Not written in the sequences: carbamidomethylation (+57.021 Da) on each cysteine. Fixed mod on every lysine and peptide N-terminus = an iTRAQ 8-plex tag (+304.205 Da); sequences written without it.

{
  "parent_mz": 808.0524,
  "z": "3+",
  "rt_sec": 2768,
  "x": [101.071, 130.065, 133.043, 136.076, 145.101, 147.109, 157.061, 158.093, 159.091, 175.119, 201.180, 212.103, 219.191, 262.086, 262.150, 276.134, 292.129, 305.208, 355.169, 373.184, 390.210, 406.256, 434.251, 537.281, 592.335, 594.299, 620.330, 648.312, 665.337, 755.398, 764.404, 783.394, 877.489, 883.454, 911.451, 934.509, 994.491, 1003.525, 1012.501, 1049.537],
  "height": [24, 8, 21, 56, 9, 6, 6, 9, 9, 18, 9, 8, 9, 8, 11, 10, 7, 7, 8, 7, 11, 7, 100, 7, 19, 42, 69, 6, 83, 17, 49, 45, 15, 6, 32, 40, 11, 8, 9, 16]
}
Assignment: EWYQTCSNN[Deamidated]GLVAGFQSR [0.98]
Modifications: deamidation on N9 | Theoretical neutral mass: 2421.1326 Da | Error: +1.1 ppm | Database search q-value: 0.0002 | From protein: Dermatopontin (DPT, A0A452ELL8) | Organism: Capra hircus | Order taken from the database: C6-N8
Peak annotations:
* 175.119 = y1
* 262.150 = y2
* 390.210 = y3
* 537.281 = y4
* 594.299 = y5
* 665.337 = y6
* 764.404 = y7
* 877.489 = y8
* 934.509 = y9
* 1049.537 = y10
* 434.251 = b1
* 620.330 = b2
* 783.394 = b3
* 911.451 = b4
* 1012.501 = b5
* 158.093 = y1-NH3
* 373.184 = y3-NH3
* 648.312 = y6-NH3
* 994.491 = b5-H2O
* 406.256 = a1
* 592.335 = a2
* 755.398 = a3
* 883.454 = a4
* 262.086 = int. TC
* 276.134 = int. FQ
* 292.129 = int. YQ
* 101.071 = Imm-Q
* 133.043 = Imm-C(cam)
* 136.076 = Imm-Y
* 159.091 = Imm-W

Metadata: Sample: Capra hircus. Experimental condition: strain: Anhui white goat; material: ovary; itraq mix: prepubertal and pubertal ovaries. Digestion enzyme: trypsin. The experiment used Q Exactive HF as its mass spectrometer.